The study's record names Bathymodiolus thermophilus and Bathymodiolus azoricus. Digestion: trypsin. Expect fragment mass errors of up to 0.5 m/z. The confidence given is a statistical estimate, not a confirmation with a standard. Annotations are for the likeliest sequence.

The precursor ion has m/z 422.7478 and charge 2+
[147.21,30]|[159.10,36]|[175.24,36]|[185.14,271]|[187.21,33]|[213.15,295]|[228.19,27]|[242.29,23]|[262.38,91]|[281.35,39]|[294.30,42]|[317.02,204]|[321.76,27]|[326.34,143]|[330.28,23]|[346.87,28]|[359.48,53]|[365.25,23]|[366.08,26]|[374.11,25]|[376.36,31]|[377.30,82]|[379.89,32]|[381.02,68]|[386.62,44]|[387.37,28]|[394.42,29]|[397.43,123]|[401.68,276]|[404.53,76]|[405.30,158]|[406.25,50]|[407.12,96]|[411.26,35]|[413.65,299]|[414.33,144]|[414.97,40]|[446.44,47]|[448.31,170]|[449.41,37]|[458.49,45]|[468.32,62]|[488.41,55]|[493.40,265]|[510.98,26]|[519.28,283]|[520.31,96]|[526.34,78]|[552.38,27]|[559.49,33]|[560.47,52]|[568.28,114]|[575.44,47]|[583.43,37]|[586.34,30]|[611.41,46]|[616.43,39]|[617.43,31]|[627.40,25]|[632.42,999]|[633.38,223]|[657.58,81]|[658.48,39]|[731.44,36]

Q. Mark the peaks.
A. y_6 = 632.42, parent-H2O 2+ = 413.65, b_2 = 213.15, y_5 = 519.28, a_2 = 185.14, y_6 iso1 = 633.38, y_6 2+ = 317.02, y_4 = 448.31, b_3 = 326.34, b_4 = 397.43, y_5 iso1 = 520.31, y_2 = 262.38, y_3 = 377.30, b_5 = 468.32, y_4 iso1 = 449.41, b_6 = 583.43, y_1 = 175.24, y_7 = 731.44

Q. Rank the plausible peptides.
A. LVIAADSR
Certainty: 99%

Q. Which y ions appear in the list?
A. y1, y2, y3, y4, y5, y6 and y7.

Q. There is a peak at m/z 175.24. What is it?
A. The signal at m/z 175.24 corresponds to y_1, namely the last residue (R), charge 1+.

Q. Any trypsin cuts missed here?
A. No site was missed.